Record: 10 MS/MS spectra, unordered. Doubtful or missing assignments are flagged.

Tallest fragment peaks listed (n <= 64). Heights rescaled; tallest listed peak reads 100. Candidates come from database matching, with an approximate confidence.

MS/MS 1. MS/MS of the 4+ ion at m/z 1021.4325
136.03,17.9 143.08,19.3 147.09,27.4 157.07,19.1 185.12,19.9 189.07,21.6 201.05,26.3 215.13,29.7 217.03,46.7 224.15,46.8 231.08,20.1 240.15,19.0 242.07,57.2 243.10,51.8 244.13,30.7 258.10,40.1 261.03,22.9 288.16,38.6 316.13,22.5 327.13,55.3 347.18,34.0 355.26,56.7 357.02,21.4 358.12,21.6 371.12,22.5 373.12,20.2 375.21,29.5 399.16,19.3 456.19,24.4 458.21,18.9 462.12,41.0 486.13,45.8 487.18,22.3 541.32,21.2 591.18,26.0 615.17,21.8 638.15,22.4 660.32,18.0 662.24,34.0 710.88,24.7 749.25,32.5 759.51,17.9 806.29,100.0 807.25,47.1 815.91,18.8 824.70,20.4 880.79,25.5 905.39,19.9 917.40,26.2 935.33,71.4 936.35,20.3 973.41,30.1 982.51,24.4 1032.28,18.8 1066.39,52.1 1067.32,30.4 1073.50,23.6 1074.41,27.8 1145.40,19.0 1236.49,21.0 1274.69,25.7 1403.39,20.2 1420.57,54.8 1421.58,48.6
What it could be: not identified

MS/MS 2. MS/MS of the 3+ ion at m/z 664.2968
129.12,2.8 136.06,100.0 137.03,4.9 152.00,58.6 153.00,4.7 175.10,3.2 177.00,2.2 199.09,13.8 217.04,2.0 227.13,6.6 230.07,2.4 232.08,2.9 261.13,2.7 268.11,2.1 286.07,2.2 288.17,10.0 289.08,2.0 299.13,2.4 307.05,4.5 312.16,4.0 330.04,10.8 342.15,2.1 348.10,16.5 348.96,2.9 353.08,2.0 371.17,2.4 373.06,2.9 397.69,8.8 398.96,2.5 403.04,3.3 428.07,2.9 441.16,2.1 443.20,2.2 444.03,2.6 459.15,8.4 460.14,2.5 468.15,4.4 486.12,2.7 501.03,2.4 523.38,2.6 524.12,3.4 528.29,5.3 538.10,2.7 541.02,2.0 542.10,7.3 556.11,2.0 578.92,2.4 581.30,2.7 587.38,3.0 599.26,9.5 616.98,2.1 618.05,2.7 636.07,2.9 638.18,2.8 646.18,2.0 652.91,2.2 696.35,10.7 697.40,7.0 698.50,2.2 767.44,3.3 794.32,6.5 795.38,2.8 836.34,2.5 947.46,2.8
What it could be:
  ILDTS[Phospho]SLTQSAPAS[Phospho]PTNK - tentative
  ILDTSS[Phospho]LTQSAPAS[Phospho]PTNK - doubtful
  ILDTSSLT[Phospho]QSAPAS[Phospho]PTNK - doubtful
  ILDTSSLTQS[Phospho]APAS[Phospho]PTNK - doubtful
Annotation, taking the likeliest candidate:
a2: 199.09
y7-H3PO4: 696.35
y7(2+): 397.69
y4: 459.15
b2: 227.13
y7: 794.32
y5-H3PO4: 528.29
y8-H3PO4: 767.44
y7 13C: 795.38
y2: 261.13
y4 13C: 460.14
b4: 443.20
b3: 342.15

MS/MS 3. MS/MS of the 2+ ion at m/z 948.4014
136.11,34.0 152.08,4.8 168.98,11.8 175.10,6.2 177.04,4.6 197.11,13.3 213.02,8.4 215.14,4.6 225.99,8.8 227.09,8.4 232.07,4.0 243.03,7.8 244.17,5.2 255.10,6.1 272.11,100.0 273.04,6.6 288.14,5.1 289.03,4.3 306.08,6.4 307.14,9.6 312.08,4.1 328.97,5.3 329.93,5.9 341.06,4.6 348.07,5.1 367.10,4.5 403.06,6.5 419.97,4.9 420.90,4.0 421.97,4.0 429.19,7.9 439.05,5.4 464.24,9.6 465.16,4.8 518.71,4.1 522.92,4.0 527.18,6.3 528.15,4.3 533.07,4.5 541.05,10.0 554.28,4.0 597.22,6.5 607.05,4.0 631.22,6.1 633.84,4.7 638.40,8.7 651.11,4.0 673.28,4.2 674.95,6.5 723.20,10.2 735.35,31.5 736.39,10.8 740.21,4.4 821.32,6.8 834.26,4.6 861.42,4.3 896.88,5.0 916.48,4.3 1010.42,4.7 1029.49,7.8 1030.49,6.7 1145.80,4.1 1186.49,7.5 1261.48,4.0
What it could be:
  LEPVYS[Phospho]PAGS[Phospho]PPPGDPR - fairly confident
Annotation:
y2: 272.11
imm. Y: 136.11
y7: 735.35
y7 13C: 736.39
y5: 541.05
b2-NH3: 225.99
y6: 638.40
y11-H3PO4: 1029.49
b2: 243.03
y1: 175.10
y2-NH3: 255.10
a2: 215.14
y9-H3PO4: 861.42
a3: 312.08

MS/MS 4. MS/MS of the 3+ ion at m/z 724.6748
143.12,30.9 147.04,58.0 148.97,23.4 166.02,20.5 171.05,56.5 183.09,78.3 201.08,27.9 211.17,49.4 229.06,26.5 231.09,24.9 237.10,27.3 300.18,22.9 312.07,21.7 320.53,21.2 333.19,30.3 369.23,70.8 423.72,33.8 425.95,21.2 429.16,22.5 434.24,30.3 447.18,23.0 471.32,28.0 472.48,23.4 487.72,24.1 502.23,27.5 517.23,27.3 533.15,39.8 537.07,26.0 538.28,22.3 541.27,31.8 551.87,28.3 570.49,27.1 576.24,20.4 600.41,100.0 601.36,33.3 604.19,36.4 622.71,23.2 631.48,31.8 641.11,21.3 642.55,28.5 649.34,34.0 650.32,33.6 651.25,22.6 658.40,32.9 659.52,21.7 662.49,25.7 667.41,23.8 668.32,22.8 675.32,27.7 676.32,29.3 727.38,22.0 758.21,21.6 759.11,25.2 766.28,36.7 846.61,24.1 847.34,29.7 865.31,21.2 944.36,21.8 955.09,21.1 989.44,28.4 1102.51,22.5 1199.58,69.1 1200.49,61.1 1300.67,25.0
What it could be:
  VAEFNNVTPLS[Phospho]EEEVTSVK - confident
Annotation:
y11-H3PO4(2+) or y10(2+): 600.41
y11-H3PO4: 1199.58
y1: 147.04
b2: 171.05
y5: 533.15
y11(2+): 649.34
a2: 143.12
y4: 434.24
y3: 333.19
a8: 847.34
b12-H3PO4(2+): 642.55
y9-H3PO4: 989.44
y10-H3PO4(2+): 551.87
b6: 675.32
y2-NH3: 229.06
y12-H3PO4: 1300.67
b4: 447.18
b3: 300.18
y10-H3PO4: 1102.51
b4-H2O: 429.16
b17-H2O(2+): 955.09

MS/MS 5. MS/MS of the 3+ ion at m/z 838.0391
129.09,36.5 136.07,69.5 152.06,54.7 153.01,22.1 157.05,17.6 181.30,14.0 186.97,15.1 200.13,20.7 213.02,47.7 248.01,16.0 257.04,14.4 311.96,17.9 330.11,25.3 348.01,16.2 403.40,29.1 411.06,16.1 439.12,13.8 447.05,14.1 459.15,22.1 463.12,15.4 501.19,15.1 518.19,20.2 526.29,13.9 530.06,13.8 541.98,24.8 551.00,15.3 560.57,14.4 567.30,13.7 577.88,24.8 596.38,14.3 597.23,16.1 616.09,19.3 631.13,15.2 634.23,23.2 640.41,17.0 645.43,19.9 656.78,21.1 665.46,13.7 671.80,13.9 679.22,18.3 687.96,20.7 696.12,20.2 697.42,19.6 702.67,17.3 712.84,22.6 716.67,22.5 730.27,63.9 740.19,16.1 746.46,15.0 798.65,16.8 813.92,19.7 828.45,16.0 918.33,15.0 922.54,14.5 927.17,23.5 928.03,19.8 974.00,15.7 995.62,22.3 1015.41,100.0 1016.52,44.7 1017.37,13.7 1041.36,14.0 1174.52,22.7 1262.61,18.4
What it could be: unassigned

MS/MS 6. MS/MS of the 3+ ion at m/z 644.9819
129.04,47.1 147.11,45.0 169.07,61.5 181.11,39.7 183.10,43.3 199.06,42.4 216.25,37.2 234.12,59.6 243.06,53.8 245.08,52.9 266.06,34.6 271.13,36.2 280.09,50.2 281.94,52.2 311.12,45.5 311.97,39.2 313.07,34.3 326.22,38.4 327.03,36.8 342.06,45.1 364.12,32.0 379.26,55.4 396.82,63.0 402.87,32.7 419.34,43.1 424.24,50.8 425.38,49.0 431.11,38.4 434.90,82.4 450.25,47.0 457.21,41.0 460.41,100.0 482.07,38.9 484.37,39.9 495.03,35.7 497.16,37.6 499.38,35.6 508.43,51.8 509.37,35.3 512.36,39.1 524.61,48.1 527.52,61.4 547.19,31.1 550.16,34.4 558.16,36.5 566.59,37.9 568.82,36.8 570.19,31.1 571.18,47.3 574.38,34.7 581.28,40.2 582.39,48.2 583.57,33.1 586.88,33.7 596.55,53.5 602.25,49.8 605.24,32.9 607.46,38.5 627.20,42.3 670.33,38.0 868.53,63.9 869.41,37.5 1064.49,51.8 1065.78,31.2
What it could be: unknown

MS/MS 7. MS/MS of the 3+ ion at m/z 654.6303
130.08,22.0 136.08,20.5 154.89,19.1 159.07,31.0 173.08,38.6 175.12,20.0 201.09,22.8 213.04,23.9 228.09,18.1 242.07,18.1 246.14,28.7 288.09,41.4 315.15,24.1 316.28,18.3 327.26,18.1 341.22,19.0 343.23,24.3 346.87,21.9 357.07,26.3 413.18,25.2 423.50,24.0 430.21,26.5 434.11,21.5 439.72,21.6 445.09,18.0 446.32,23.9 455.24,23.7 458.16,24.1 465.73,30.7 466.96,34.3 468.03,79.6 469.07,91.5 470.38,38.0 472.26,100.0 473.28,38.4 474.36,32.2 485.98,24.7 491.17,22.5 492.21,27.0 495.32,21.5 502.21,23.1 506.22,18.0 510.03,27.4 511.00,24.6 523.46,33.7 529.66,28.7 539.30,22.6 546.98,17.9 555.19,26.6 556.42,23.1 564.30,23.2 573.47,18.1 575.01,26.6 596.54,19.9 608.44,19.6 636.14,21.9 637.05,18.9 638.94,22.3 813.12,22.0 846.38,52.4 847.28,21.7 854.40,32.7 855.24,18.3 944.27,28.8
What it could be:
  LSSWDQAETPGHT[Phospho]PSLR - fairly confident
  LSSWDQAETPGHTPS[Phospho]LR - doubtful
Annotation, taking the likeliest candidate:
y4: 472.26
y2 or b3: 288.09
a2: 173.08
y4 13C: 473.28
y9(2+): 523.46
imm. W: 159.07
y8: 944.27
y5-H3PO4: 555.19
y4-NH3: 455.24
b2: 201.09
y1: 175.12
y5(2+): 327.26

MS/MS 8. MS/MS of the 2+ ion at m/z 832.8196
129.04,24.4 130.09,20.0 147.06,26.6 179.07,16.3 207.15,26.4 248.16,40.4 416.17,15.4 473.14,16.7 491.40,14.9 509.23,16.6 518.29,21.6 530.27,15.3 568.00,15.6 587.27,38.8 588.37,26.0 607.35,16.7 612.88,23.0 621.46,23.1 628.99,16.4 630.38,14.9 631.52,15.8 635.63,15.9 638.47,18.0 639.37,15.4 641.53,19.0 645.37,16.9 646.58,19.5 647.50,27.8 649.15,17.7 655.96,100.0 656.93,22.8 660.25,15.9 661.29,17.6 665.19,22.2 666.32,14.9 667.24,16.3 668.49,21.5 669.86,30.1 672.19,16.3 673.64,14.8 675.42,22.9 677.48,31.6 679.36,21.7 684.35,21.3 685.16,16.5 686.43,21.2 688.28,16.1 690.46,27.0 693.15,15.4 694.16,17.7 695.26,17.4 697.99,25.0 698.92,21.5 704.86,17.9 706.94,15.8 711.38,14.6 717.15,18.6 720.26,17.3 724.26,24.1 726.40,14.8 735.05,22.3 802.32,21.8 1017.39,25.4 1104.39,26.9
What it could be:
  ASS[Phospho]HSSQSQGGGS[Phospho]VTK - tentative
  AS[Phospho]SHSSQSQGGGS[Phospho]VTK - doubtful
  ASSHS[Phospho]SQSQGGGS[Phospho]VTK - doubtful
Annotation, taking the likeliest candidate:
y2: 248.16
y7-H3PO4: 587.27
y12-H3PO4: 1104.39
y1: 147.06
y11-H3PO4: 1017.39
y1-H2O: 129.04
y9-H3PO4: 802.32
y5-H3PO4: 473.14
b7-H3PO4 or y7-H2O: 667.24
y4-H3PO4: 416.17
y6-H3PO4: 530.27

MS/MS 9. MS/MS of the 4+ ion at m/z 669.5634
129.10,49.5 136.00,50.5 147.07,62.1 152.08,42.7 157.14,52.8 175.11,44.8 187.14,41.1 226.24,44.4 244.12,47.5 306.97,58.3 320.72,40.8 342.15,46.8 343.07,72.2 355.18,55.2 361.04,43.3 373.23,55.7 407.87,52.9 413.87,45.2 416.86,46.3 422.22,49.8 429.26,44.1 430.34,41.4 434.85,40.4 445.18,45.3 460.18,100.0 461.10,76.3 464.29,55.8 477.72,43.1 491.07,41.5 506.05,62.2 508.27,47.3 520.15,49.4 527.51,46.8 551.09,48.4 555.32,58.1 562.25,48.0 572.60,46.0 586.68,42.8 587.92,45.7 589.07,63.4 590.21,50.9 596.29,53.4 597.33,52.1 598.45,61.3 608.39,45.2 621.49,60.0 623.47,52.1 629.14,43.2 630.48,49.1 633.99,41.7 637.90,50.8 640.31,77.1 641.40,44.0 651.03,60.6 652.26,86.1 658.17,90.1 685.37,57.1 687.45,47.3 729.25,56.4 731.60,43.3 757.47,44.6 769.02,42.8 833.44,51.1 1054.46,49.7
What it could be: none found

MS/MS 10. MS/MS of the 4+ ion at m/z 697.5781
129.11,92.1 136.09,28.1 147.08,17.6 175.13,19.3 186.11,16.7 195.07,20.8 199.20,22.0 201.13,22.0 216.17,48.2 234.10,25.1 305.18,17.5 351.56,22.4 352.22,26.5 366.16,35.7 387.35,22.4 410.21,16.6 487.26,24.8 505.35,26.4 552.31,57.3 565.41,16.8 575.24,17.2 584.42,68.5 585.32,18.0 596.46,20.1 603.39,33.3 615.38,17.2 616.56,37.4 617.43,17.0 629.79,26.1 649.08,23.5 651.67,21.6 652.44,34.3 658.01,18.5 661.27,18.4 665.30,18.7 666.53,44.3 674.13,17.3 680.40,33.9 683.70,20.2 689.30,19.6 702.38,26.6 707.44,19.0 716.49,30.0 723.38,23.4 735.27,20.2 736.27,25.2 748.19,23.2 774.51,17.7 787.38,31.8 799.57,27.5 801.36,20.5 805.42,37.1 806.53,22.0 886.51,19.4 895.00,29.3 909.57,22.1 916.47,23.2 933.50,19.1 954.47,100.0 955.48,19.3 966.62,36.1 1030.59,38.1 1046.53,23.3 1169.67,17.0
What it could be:
  SKGHYEVTGS[Phospho]DDEAGKLQGSGVSLASK - leaning
  SKGHYEVT[Phospho]GSDDEAGKLQGSGVSLASK - doubtful
Annotation, taking the likeliest candidate:
y1-H2O: 129.11
b2: 216.17
y13(2+): 616.56
y9: 805.42
y15(2+): 716.49
imm. Y: 136.09
b6: 702.38
y5: 505.35
b12-H3PO4(2+): 629.79
y2: 234.10
y5-H2O or b14-H3PO4(3+): 487.26
y11: 1046.53
y10-NH3: 916.47
y9 13C: 806.53
b7: 801.36
y10: 933.50
y15-H2O(2+): 707.44
y7: 661.27
y1: 147.08
y3: 305.18
b4: 410.21

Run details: This one is from Mus musculus. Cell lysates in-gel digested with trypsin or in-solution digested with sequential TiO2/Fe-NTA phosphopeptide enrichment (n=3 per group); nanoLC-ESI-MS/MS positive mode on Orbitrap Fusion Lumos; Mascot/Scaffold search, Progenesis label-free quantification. MS used: Orbitrap Fusion Lumos. Fragment masses are of low resolution, good to about 0.5 m/z.